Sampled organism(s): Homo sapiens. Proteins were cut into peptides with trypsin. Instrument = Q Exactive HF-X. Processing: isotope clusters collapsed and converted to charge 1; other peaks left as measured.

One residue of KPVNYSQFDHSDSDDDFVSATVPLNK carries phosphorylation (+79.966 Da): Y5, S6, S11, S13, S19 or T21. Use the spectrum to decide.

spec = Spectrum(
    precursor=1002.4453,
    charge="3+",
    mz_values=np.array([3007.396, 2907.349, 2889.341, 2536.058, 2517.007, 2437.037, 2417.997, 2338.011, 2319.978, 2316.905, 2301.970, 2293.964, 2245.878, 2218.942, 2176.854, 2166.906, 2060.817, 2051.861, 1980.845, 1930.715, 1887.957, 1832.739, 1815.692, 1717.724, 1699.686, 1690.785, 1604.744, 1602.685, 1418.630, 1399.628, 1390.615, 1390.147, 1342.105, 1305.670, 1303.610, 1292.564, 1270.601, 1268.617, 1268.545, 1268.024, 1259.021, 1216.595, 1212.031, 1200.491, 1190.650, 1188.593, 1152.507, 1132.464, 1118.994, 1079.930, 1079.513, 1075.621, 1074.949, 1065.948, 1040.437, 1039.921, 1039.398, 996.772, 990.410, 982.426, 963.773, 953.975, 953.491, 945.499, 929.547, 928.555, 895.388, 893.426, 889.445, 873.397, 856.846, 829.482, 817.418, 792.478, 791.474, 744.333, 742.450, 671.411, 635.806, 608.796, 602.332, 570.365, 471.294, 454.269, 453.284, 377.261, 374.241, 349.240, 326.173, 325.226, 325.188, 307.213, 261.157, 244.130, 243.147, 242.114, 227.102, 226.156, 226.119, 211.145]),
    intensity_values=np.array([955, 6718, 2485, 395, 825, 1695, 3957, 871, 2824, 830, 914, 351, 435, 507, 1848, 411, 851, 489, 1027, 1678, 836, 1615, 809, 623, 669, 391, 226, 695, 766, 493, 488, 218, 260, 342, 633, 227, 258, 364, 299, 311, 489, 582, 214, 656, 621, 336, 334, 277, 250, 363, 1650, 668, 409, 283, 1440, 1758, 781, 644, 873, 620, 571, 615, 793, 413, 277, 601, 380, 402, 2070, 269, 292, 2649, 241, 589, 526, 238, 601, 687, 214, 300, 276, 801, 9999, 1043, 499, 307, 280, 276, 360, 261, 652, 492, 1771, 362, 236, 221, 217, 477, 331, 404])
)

Assigned site S13: KPVNYSQFDHSDS(+79.97)DDDFVSATVPLNK. Looking at b11 at 1303.610 and b12 at 1418.630, the match is with S13, not with S11. S13 accounts for y8 at 829.482, b16 at 1930.715 and b18 at 2176.854, which S19 cannot do. Placement on S13 fits b9 at 1079.513, b11 at 1303.610 and b12 at 1418.630; placement on S6 does not.

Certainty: 0.99
Assignments: 211.145 internal-PL, 226.156 b2, 243.147 y2-H2O, 244.130 y2-NH3, 261.157 y2, 307.213 b3-H2O, 325.188 internal-PLN, 325.226 b3, 374.241 y3, 453.284 y4-H2O, 454.269 y4-NH3, 471.294 y4, 570.365 y5, 602.332 b5, 608.796 b10(2+), 671.411 y6, 742.450 y7, 744.333 b13-H3PO4(2+), 817.418 b7, 829.482 y8, 895.388 y16(2+), 928.555 y9, 990.410 b17-H3PO4(2+), 996.772 p-NH3(3+), 1039.398 b17(2+), 1075.621 y10, 1079.513 b9, 1079.930 b18-H2O(2+), 1118.994 b20-H3PO4(2+), 1132.464 b19(2+), 1190.650 y11, 1216.595 b10, 1259.021 b22-H2O(2+), 1268.024 b22(2+), 1303.610 b11, 1305.670 y12, 1390.147 y25-H3PO4(2+), 1390.615 y24(2+), 1418.630 b12, 1602.685 b14-H3PO4, 1604.744 y15-H3PO4, 1717.724 b15-H3PO4, 1815.692 b15, 1832.739 b16-H3PO4, 1930.715 b16, 2176.854 b18, 2245.878 b19-H2O, 2316.905 b20-H2O, 2338.011 b21-H3PO4, 2417.997 b21-H2O, 2437.037 b22-H3PO4, 2517.007 b22-H2O